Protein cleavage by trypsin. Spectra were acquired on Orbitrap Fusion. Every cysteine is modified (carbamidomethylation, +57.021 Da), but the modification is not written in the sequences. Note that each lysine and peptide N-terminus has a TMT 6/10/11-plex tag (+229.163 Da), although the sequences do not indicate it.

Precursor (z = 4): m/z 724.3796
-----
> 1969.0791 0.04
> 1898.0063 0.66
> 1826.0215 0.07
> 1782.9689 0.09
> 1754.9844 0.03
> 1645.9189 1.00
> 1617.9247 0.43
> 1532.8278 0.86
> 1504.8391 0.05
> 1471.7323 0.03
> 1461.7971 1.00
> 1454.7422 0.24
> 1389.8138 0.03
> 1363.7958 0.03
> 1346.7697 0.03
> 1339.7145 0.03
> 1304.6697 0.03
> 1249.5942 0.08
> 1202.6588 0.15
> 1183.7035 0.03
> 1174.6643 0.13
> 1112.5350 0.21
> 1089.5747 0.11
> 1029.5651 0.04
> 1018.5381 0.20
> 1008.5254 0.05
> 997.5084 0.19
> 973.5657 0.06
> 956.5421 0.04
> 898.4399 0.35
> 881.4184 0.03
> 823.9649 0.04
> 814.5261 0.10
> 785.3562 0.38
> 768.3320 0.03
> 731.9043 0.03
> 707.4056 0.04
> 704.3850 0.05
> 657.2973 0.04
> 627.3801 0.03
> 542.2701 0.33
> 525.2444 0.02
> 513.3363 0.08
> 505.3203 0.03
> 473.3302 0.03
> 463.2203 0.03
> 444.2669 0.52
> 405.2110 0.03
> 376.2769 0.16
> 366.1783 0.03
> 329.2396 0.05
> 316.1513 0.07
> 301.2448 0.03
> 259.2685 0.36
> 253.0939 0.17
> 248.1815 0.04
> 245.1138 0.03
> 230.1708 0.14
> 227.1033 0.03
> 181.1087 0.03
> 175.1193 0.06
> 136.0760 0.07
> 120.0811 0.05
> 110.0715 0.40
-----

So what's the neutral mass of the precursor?
First m/z − 1.00728, then × 4: 2893.489 Da.

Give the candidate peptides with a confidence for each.
VDPYLRPLYDALHDVLGADHTER
Probability correct: 99%

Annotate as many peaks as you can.
b12 1645.9189
b10 1461.7971
b11 1532.8278
b14 1898.0063
b2 444.2669
a12 1617.9247
Imm-H 110.0715
y7 785.3562
y8 898.4399
y4 542.2701
y10 1112.5350
y9 997.5084
HD internal 253.0939
tag ion 230.1708
b13 1782.9689
y11 1249.5942
Imm-Y 136.0760
y1 175.1193
b6 973.5657
b4 704.3850
b1 329.2396
a11 1504.8391
b6-17 956.5421
y5 657.2973
y8-17 881.4184
a13 1754.9844
b9 1346.7697
y7-17 768.3320
LYDA internal 463.2203
LHD internal 366.1783
a1 301.2448
y3 405.2110
b8 1183.7035
y4-17 525.2444